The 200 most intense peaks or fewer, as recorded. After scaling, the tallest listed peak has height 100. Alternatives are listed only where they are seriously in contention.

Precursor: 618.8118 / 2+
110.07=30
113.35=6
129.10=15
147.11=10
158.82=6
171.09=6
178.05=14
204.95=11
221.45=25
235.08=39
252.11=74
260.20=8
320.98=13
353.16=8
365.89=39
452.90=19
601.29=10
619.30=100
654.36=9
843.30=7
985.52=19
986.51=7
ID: NHTMVHEQLK
P(correct): 0.99
Share of listed intensity explained: 45%; Backbone bonds with an ion: 5 of 9; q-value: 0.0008; Order not fixed by the main ion series: N1-H2, M4-V5, H6-Q8
What each peak is: 147.11 (y1), 260.20 (y2), 654.36 (y5), 985.52 (y8), 252.11 (b2), 353.16 (b3), 129.10 (y1-H2O), 235.08 (b2-NH3), 110.07 (imm. H)

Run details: Protease: trypsin. Note that the instrument was Orbitrap Fusion. Fragment m/z values are singly charged equivalents where a charge could be assigned, and as recorded otherwise.